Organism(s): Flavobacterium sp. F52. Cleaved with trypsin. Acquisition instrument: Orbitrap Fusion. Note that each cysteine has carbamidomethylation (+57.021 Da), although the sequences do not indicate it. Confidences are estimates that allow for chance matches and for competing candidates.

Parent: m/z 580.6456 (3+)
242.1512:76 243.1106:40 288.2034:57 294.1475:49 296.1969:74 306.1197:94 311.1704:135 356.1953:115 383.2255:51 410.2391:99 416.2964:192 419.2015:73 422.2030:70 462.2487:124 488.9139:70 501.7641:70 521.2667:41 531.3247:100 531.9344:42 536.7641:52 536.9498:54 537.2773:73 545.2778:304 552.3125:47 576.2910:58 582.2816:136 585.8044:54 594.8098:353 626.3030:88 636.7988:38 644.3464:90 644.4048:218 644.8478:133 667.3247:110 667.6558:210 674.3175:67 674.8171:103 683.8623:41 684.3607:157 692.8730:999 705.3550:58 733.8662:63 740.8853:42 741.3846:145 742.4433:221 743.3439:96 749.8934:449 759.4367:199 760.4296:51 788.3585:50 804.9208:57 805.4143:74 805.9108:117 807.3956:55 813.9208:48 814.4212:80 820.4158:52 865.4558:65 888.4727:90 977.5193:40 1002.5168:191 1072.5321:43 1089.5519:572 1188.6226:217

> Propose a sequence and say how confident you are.
IQNPVVSNEDLDKIR
Confidence in the match: high

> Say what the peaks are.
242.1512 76 b2
243.1106 40 n/a
288.2034 57 y2
294.1475 49 n/a
296.1969 74 int. PVV
306.1197 94 n/a
311.1704 135 int. NPV
356.1953 115 b3
383.2255 51 int. PVVS
410.2391 99 int. NPVV
416.2964 192 y3
419.2015 73 n/a
422.2030 70 n/a
462.2487 124 y12^3
488.9139 70 n/a
501.7641 70 y8^2
521.2667 41 n/a
531.3247 100 y4
531.9344 42 n/a
536.7641 52 y9-NH3^2
536.9498 54 n/a
537.2773 73 n/a
545.2778 304 y9^2
552.3125 47 b5
576.2910 58 n/a
582.2816 136 n/a
585.8044 54 y10-H2O^2
594.8098 353 y10^2
626.3030 88 n/a
636.7988 38 n/a
644.3464 90 y11^2
644.4048 218 y5
644.8478 133 y11^2 isotope
667.3247 110 n/a
667.6558 210 n/a
674.3175 67 n/a
674.8171 103 n/a
683.8623 41 y12-H2O^2
684.3607 157 y12-NH3^2
692.8730 999 y12^2
705.3550 58 n/a
733.8662 63 n/a
740.8853 42 y13-H2O^2
741.3846 145 y13-NH3^2
742.4433 221 n/a
743.3439 96 n/a
749.8934 449 y13^2
759.4367 199 y6
760.4296 51 n/a
788.3585 50 n/a
804.9208 57 y14-H2O^2
805.4143 74 y14-NH3^2
805.9108 117 y14-NH3^2 isotope
807.3956 55 n/a
813.9208 48 y14^2
814.4212 80 y14^2 isotope
820.4158 52 n/a
865.4558 65 n/a
888.4727 90 y7
977.5193 40 n/a
1002.5168 191 y8
1072.5321 43 y9-NH3
1089.5519 572 y9
1188.6226 217 y10